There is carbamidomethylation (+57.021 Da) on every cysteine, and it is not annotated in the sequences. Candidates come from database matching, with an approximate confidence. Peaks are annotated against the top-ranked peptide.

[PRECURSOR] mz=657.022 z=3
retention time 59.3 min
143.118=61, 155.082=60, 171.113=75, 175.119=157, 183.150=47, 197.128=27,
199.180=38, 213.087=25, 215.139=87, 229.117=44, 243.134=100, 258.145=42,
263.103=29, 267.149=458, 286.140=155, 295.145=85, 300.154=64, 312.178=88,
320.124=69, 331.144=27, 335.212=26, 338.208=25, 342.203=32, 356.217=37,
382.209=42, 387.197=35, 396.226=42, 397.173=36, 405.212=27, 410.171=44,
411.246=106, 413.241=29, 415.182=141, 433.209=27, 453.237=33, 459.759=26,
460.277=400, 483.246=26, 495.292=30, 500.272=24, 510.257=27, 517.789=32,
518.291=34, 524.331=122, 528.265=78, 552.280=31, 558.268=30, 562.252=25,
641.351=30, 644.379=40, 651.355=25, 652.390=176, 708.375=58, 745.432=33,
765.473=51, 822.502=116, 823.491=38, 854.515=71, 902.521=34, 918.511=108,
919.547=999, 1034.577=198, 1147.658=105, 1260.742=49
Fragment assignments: 175.119 [y1]; 312.178 [y2]; 411.246 [y3]; 524.331 [y4]; 652.390 [y5]; 765.473 [y6]; 822.502 [y7]; 919.547 [y8]; 460.277 [y8++]; 1034.577 [y9]; 517.789 [y9++]; 1147.658 [y10]; 1260.742 [y11]; 295.145 [b2]; 410.171 [b3]; 902.521 [y8-NH3]; 267.149 [a2]; 143.118 [internal GL-CO]; 155.082 [internal PG]; 171.113 [internal GL]; 213.087 [internal DP]; 215.139 [internal LE-CO]; 229.117 [internal LD]; 243.134 [internal LE]; 263.103 [internal FD]; 286.140 [internal DGL]; 300.154 [internal GLE]; 320.124 [internal FDG]; 338.208 [internal LEL-H2O]; 342.203 [internal LLD]; 356.217 [internal LEL]; 396.226 [internal PGLQ]; 413.241 [internal GLEL]; 415.182 [internal DGLE]; 433.209 [internal FDGL]; 518.291 [y9++ isotope]
Top candidate: FFDGLELLDPGLQIVHR (99%)
PTMs: none
Monoisotopic mass: 1968.0469 Da
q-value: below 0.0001
Taxon: Frankia alni

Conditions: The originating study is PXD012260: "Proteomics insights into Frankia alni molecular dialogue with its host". Sampled organism(s): Frankia alni ACN14a. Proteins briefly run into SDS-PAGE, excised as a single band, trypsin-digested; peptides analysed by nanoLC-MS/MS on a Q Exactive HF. Recorded for this sample: strain: ACN14a. The digestion used trypsin.